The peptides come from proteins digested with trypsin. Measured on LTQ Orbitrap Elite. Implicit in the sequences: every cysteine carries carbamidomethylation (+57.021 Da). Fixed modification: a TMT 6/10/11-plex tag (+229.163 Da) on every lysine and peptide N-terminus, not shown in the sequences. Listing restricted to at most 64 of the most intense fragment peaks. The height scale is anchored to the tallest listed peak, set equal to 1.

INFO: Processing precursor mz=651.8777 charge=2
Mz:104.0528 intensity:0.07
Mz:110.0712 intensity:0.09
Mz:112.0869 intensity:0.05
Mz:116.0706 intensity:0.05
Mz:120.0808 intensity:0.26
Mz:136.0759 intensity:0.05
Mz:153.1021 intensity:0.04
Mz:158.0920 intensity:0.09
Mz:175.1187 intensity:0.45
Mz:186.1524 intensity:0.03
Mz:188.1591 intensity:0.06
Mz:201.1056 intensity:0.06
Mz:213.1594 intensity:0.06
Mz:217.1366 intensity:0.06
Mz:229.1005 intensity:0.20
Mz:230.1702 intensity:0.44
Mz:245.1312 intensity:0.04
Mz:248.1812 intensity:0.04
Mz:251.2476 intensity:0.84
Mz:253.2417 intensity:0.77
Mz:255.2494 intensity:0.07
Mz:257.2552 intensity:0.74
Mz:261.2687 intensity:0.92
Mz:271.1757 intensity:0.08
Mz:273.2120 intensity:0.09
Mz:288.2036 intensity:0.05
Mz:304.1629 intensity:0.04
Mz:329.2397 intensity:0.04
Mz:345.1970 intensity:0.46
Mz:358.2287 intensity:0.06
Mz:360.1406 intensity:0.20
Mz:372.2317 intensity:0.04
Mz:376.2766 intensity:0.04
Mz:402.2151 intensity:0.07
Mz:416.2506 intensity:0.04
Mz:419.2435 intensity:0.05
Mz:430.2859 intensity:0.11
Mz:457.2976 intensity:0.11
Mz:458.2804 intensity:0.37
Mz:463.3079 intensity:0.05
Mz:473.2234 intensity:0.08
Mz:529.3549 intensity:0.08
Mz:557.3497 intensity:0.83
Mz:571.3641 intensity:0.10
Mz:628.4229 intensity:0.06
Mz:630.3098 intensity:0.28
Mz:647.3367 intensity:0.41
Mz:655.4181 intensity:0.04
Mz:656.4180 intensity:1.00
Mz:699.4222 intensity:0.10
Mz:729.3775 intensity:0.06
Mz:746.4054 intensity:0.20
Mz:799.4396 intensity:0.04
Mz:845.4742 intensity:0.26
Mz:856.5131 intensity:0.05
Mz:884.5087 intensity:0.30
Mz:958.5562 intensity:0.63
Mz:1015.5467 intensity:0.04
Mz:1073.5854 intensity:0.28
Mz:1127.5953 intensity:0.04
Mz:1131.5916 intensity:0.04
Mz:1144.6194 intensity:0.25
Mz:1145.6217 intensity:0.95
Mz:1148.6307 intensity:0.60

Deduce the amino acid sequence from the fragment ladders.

With m/z 651.8777 and charge 2+, the precursor has a neutral mass of 1301.741 Da.

y ladder, starting at 19.018 for water plus a proton, read from the C-terminus:
y1 175.1187: +156.1009 = R
y2 288.2036: +113.0849 = L/I
y3 419.2435: +131.0399 = M
y5 647.3367: +228.0932 = perhaps D + L/I, or E + V, or M + P, or N + N (order unknown)
y6 746.4054: +99.0687 = V
y7 845.4742: +99.0688 = V
y8 958.5562: +113.0820 = L/I
Beyond the last y ion, up to the whole peptide (MH+): 344.19 = D with the terminal +229.16

b series, read from the N-terminus, beginning at a proton (1.007):
b1 345.1970: +344.1897 = D with the terminal +229.16
b2 458.2804: +113.0834 = L/I
b3 557.3497: +99.0693 = V
b4 656.4180: +99.0683 = V
b6 884.5087: +228.0907 = perhaps M + P, or N + N (order unknown)
b7 1015.5467: +131.0380 = M
Mass difference, last b ion to MH+ minus H2O: 269.19 = perhaps L/I + R (order unknown)

Combined: DLVV<228.0907>MLR. These steps give only the mass of each gap. Each L may be isoleucine.

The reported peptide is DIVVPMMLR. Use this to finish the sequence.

228.0907 = PM (calculated 228.093)
The whole peptide comes to 1301.740 Da, against 1301.741 measured.

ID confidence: 0.99
Fragment assignments: 175.1187 [y1], 288.2036 [y2], 419.2435 [y3], 647.3367 [y5], 746.4054 [y6], 845.4742 [y7], 958.5562 [y8], 345.1970 [b1], 458.2804 [b2], 557.3497 [b3], 656.4180 [b4], 884.5087 [b6], 1015.5467 [b7], 158.0920 [y1-NH3], 271.1757 [y2-NH3], 402.2151 [y3-NH3], 630.3098 [y5-NH3], 729.3775 [y6-NH3], 430.2859 [a2], 529.3549 [a3], 628.4229 [a4], 856.5131 [a6], 201.1056 [int(PM-CO)], 213.1594 [int(IV)], 217.1366 [int(ML-CO)], 229.1005 [int(PM)], 245.1312 [int(ML)], 360.1406 [int(PMM)], 473.2234 [int(PMML)], 104.0528 [imm M], 112.0869 [imm R-NH3], 230.1702 [tag ion]